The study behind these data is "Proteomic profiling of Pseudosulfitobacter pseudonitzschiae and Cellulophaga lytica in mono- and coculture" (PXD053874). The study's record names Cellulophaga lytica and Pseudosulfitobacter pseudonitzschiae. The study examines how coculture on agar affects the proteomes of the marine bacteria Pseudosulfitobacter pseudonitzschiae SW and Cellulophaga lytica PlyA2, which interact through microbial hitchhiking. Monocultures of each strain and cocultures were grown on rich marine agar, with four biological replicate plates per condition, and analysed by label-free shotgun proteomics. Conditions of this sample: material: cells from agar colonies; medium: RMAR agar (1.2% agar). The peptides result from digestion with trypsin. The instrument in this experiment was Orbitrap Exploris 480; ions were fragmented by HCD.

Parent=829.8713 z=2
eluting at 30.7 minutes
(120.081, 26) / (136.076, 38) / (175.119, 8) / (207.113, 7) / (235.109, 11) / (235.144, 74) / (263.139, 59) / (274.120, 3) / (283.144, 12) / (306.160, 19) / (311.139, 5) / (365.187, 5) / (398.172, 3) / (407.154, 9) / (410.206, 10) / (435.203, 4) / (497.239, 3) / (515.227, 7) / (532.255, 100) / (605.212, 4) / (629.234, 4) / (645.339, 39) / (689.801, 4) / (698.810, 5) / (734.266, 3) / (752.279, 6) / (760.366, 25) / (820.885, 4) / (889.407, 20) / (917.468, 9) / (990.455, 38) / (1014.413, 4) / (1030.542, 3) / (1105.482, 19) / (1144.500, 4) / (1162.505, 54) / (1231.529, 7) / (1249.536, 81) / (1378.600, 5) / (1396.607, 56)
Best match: VYFSGDTEDIPEMR
Conf.: almost certain
Monoisotopic mass: 1657.7294 Da; Precursor error: -0.8 ppm; Backbone bonds with an ion: 12 of 13; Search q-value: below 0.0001; Species: Cellulophaga lytica; Precursor neutral mass: 1657.728 Da; Residues the ladder does not order: V1-Y2
Annotated peaks: 175.12 (y1+), 306.16 (y2+), 435.20 (y3+), 532.26 (y4+), 645.34 (y5+), 760.37 (y6+), 889.41 (y7+), 990.46 (y8+), 1105.48 (y9+), 1162.51 (y10+), 1249.54 (y11+), 1396.61 (y12+), 698.81 (y12++), 263.14 (b2+), 410.21 (b3+), 497.24 (b4+), 1014.41 (b9+), 515.23 (y4-NH3+), 1144.50 (y10-H2O+), 1231.53 (y11-H2O+), 1378.60 (y12-H2O+), 689.80 (y12-H2O++), 235.14 (a2+), 207.11 (internal-FS-CO), 235.11 (internal-FS), 283.14 (internal-YF-CO), 311.14 (internal-YF), 398.17 (internal-YFS), 407.15 (internal-FSGD), 120.08 (F immonium), 136.08 (Y immonium)